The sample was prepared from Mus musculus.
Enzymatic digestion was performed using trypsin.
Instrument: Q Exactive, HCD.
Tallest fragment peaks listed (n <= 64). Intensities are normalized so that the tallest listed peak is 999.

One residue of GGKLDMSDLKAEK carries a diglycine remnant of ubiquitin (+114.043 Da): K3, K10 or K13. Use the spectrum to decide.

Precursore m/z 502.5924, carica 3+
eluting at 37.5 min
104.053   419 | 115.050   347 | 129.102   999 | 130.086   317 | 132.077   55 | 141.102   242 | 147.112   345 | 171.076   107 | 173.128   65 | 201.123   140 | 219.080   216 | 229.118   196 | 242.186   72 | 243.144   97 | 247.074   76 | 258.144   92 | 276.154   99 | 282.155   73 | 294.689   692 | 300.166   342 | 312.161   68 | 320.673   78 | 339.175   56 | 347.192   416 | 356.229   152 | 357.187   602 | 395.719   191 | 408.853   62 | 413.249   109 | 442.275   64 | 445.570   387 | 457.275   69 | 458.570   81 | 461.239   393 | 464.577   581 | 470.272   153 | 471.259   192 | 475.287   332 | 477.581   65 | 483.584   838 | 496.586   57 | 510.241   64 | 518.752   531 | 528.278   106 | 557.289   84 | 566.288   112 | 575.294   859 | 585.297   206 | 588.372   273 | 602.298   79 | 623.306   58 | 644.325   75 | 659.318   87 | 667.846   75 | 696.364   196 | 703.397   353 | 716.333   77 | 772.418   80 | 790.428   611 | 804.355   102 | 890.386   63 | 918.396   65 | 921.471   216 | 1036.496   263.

Compatible with y5²⁺ at 294.689, y10²⁺ at 575.294 and y7 at 790.428: K3. Not compatible: K10. Fits K3, not K13: y5²⁺ at 294.689, y10²⁺ at 575.294 and y7 at 790.428. K3 is the site: GGK[GG]LDMSDLKAEK.

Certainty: 99%
Ion assignments: 147.112 [y1], 276.154 [y2], 347.192 [y3], 475.287 [y4], 588.372 [y5], 294.689 [y5²⁺], 703.397 [y6], 790.428 [y7], 395.719 [y7²⁺], 921.471 [y8], 461.239 [y8²⁺], 1036.496 [y9], 518.752 [y9²⁺], 575.294 [y10²⁺], 696.364 [y11²⁺], 464.577 [y11³⁺], 483.584 [y12³⁺], 115.050 [b2], 357.187 [b3], 470.272 [b4], 585.297 [b5], 716.333 [b6], 918.396 [b8], 129.102 [y1-H2O], 130.086 [y1-NH3], 258.144 [y2-H2O], 457.275 [y4-H2O], 772.418 [y7-H2O], 510.241 [y9-NH3²⁺], 566.288 [y10-H2O²⁺], 339.175 [b3-H2O], 442.275 [a4], 496.586 [precursor-H2O³⁺], 201.123 [internal-LD-CO], 219.080 [internal-MS], 229.118 [internal-LD], 242.186 [internal-LK], 247.074 [internal-DM], 300.166 [internal-GK[GG]], 356.229 [internal-K[GG]L], 413.249 [internal-GK[GG]L], 471.259 [internal-K[GG]LD], 528.278 [internal-GK[GG]LD], 602.298 [internal-K[GG]LDM], 104.053 [M immonium]